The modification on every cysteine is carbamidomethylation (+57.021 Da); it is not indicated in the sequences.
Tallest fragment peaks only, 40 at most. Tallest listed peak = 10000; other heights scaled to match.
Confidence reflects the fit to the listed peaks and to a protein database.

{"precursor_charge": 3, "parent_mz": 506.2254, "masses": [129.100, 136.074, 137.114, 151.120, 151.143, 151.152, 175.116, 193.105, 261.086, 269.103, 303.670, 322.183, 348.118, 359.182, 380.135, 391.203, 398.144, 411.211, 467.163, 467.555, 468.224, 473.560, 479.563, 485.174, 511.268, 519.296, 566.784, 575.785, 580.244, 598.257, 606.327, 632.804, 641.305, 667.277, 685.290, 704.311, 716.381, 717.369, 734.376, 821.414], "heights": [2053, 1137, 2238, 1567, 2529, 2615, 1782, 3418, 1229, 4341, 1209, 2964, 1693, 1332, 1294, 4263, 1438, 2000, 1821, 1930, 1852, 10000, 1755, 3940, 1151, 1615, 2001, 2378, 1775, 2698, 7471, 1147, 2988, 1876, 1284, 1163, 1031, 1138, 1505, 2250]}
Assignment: HMESLSQSKS(ph)FR, near certain, 98%
Elemental formula: C60H98N19O23PS | Error: +0.2 ppm | Cleavages seen: 7 of 11 | Organism: Homo sapiens | Stretches of unproven order: H1-M2, Q7-S10
Assigned peaks: y1 = 175.116, ME internal = 261.086, b2 = 269.103, y5-H3PO4²⁺ = 303.670, y2 = 322.183, MES internal = 348.118, b3-H2O = 380.135, y3-H3PO4 = 391.203, b3 = 398.144, y7-H3PO4²⁺ = 411.211, b4-H2O = 467.163, precursor-H3PO4³⁺ = 473.560, b4 = 485.174, y9-H3PO4²⁺ = 511.268, y4-H3PO4 = 519.296, y10-H3PO4²⁺ = 575.785, b5-H2O = 580.244, b5 = 598.257, y5-H3PO4 = 606.327, y11-H3PO4²⁺ = 641.305, b6-H2O = 667.277, b6 = 685.290, y7-H3PO4 = 821.414

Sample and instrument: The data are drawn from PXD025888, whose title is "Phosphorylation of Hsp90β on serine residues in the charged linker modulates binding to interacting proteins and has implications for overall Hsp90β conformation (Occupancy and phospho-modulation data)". The sample originates from Homo sapiens. Mass spectrometer used: Orbitrap Fusion.